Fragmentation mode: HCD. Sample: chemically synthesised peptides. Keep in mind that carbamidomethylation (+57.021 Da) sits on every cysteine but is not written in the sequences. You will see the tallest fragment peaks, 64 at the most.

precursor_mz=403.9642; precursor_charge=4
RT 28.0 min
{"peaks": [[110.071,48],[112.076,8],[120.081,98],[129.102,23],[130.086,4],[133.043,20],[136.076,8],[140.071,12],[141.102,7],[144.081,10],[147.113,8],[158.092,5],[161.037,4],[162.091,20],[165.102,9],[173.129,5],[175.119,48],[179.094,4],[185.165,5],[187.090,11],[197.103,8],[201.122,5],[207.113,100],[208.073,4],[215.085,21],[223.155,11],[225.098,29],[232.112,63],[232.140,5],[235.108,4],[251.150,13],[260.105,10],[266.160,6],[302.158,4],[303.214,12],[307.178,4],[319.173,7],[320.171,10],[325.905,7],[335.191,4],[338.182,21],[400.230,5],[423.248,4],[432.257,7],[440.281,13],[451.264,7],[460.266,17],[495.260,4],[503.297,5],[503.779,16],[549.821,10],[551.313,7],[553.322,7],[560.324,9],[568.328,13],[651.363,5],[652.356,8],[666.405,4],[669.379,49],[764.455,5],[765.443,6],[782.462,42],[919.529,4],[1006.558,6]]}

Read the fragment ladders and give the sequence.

For the precursor at m/z 403.9642 in charge state 4+, the neutral mass is 1611.828 Da.

y series, C-terminal residue first, counted from water plus a proton (19.018):
y1 175.119: +156.101 = R
y2 303.214: +128.095 = K
y3 440.281: +137.067 = H
y4 568.328: +128.047 = Q
y5 669.379: +101.051 = T
y6 782.462: +113.083 = L/I
y7 919.529: +137.067 = H
y8 1006.558: +87.029 = S
MH+ exceeds the last y ion by 606.28, corresponding to a gap (residues unknown)

Reading, N- to C-terminus: {606.28}SHLTQHKR (unresolved stretches are given as masses). Read L as L or I.

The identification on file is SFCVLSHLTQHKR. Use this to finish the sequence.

Gap 606.28 -> SFC[+57.0215]VL (606.284)
Its calculated mass is 1611.830 Da, and the precursor gives 1611.828.

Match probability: 0.99
Marked peaks: 110.07 is imm H, 120.08 is imm F, 133.04 is imm C(cam), 158.09 is y1-NH3+, 173.13 is internal LS-CO, 175.12 is y1+, 197.10 is internal SH-CO, 201.12 is internal LS, 207.11 is a2+, 223.16 is internal HL-CO, 225.10 is internal SH, 232.11 is internal CV-CO, 235.11 is b2+, 251.15 is internal HL, 260.11 is internal CV, 266.16 is internal HK, 303.21 is y2+, 307.18 is y7+++, 320.17 is internal LSH-H2O, 335.19 is y5++, 338.18 is internal LSH, 423.25 is y3-NH3+, 440.28 is y3+, 451.26 is y7-H2O++, 460.27 is y7++, 495.26 is y8-NH3++, 503.78 is y8++, 551.31 is y4-NH3+, 560.32 is y9++, 568.33 is y4+, 651.36 is y5-H2O+, 652.36 is y5-NH3+, 669.38 is y5+, 764.46 is y6-H2O+, 765.44 is y6-NH3+, 782.46 is y6+, 919.53 is y7+, 1006.56 is y8+